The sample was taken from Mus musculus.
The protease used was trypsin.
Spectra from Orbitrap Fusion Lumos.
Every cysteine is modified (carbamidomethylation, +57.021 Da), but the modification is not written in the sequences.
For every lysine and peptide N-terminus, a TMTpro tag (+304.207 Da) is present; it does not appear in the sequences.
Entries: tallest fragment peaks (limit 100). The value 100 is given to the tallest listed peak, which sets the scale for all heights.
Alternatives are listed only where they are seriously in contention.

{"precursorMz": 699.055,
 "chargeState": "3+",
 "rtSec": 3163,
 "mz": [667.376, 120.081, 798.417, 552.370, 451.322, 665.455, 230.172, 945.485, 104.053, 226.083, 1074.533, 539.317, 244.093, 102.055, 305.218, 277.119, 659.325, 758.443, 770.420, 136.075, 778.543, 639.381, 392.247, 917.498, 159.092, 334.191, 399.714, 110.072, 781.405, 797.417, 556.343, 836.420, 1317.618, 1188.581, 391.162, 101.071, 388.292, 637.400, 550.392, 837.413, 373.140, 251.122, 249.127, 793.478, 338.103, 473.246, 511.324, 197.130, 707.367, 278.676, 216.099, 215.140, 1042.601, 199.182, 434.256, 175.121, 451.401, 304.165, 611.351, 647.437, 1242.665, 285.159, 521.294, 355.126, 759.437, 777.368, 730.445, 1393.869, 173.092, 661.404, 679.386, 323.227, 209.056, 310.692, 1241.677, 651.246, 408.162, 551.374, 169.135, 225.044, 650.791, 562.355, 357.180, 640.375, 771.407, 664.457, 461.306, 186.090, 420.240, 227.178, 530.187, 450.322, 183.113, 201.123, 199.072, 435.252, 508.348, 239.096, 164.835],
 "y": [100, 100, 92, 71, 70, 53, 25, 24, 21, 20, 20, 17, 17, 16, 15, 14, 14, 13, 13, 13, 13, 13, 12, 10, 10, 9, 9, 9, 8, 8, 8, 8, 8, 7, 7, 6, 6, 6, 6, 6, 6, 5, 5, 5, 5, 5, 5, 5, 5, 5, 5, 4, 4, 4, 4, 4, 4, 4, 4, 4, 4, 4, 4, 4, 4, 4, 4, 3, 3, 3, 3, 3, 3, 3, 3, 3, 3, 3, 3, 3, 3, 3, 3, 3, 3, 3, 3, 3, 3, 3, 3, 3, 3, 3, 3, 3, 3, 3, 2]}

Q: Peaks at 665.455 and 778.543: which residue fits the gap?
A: The residue mass of leucine or isoleucine (L/I) is 113.084, which matches the gap of 113.088.

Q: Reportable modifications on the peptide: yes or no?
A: No, nothing to report.

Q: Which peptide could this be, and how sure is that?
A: {"SFQMFENEIITK": "confident, 99%"}

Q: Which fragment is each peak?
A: 101.071 immonium Q | 102.055 immonium E | 104.053 immonium M | 120.081 immonium F | 197.130 internal IT-H2O | 199.182 internal II-CO | 215.140 internal IT | 216.099 internal EN-CO | 226.083 internal EN-H2O | 227.178 internal II | 244.093 internal EN | 249.127 internal FE-CO | 277.119 internal FE | 305.218 tag ion | 357.180 internal NEI | 391.162 internal FEN | 392.247 b(1) | 408.162 internal MFE | 451.322 y(1) | 539.317 b(2) | 552.370 y(2) | 639.381 a(3) | 647.437 y(3)-H2O | 665.455 y(3) | 667.376 b(3) | 770.420 a(4) | 778.543 y(4) | 798.417 b(4) | 917.498 a(5) | 945.485 b(5) | 1074.533 b(6) | 1188.581 b(7) | 1317.618 b(8)

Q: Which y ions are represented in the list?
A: y1, y2, y3 and y4.

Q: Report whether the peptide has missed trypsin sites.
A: None present.

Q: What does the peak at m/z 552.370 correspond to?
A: The m/z 552.370 peak is y(2), meaning the last 2 residues (TK), charge 1+.

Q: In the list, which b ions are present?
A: b1, b2, b3, b4, b5, b6, b7 and b8.